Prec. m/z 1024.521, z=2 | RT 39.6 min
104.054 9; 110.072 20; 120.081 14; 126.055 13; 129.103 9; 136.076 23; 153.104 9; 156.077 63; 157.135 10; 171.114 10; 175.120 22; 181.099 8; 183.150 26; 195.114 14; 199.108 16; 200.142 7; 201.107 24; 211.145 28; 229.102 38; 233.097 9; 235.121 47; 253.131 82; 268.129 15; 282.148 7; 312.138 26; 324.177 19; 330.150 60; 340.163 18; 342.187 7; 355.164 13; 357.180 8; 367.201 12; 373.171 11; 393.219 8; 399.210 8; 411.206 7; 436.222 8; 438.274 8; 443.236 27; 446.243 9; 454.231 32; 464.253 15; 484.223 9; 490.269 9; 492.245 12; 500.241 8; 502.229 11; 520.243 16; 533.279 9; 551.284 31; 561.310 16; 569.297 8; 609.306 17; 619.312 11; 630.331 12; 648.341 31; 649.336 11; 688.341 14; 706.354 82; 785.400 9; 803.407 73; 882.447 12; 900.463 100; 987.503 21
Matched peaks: 156.077 (y1 +H) | 253.131 (y2 +P) | 340.163 (y3 +S) | 411.206 (y4 +A) | 609.306 (y6 +PT) | 706.354 (y7 +P) | 803.407 (y8 +P) | 900.463 (y9 +P) | 987.503 (y10 +S) | 211.145 (b2 +IP) | 342.187 (b3 +M) | 443.236 (b4 +T) | 235.121 (y2-H2O) | 688.341 (y7-H2O) | 785.400 (y8-H2O) | 882.447 (y9-H2O) | 324.177 (b3-H2O) | 183.150 (a2) | 171.114 (internal-TP-CO) | 181.099 (internal-TP-H2O) | 195.114 (internal-PP) | 199.108 (internal-TP) | 201.107 (internal-PM-CO) | 229.102 (internal-PM) | 233.097 (internal-MT) | 282.148 (internal-SPP) | 312.138 (internal-PMT-H2O) | 330.150 (internal-PMT) | 357.180 (internal-PTAS) | 367.201 (internal-PPTA) | 373.171 (internal-PTSS) | 454.231 (internal-PPTAS) | 464.253 (internal-PPPTA) | 490.269 (internal-PPPPT) | 520.243 (internal-PTSSF) | 551.284 (internal-PPPTAS) | 561.310 (internal-PPPPTA) | 619.312 (internal-PTSSFV) | 104.054 (immonium M) | 110.072 (immonium H) | 120.081 (immonium F)
Candidates:
* IPMTPTSSFVSPPPPTASPH | 0.99
Calculated mass: 2047.0085 Da | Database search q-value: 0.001 | Source protein: Interferon regulatory factor 2-binding protein 2 (IRF2BP2, Q7Z5L9) | Protein's organism: Homo sapiens | Measured neutral mass: 2047.027 Da | Peptide ends: one end was not made by the enzyme

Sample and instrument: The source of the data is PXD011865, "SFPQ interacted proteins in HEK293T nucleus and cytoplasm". organism=Homo sapiens. Recorded for this sample: strain: HEK293T; material: cytoplasmic fraction; extract: anti-SFPQ immunoprecipitation. Cleavage enzyme: trypsin. For these measurements the instrument was LTQ Orbitrap Elite and fragmentation was done by HCD.